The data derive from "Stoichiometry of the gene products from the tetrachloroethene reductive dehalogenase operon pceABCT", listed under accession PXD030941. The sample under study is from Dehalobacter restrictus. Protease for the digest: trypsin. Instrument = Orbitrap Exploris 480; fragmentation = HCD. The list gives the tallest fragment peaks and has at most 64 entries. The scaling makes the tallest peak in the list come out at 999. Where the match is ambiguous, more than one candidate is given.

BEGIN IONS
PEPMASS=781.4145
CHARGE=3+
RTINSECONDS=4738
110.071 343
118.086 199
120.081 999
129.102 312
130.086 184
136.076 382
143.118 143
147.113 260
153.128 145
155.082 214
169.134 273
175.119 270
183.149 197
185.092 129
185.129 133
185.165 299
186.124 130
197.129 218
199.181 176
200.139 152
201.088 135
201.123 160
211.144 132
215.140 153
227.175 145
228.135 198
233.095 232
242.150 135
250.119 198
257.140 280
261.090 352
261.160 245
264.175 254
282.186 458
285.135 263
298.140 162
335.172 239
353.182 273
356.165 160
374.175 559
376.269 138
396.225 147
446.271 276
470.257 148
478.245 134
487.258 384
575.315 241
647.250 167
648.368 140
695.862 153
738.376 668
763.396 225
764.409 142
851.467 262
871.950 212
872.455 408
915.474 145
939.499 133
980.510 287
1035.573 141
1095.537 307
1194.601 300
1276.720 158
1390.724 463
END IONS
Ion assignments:
175.119: y1 +R
446.271: y4 +ALS
575.315: y5 +E
738.376: y6 +Y
980.510: y8 +EI
1095.537: y9 +D
1194.601: y10 +V
1390.724: y12 +PV
695.862: y12^2
871.950: y16^2
261.090: b2 +EM
374.175: b3 +L
487.258: b4 +L
851.467: b8
356.165: b3-H2O
233.095: a2
353.182: internal-PGPT
136.076: immonium Y
872.455: y16^2 iso1
Peptide call: EMLLIPGPTPVVDEIYEALSR (confidence 99%)
Molecular formula: C106H172N24O33S | Calculated monoisotopic mass: 2341.2239 Da | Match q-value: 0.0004 | Species: Dehalobacter restrictus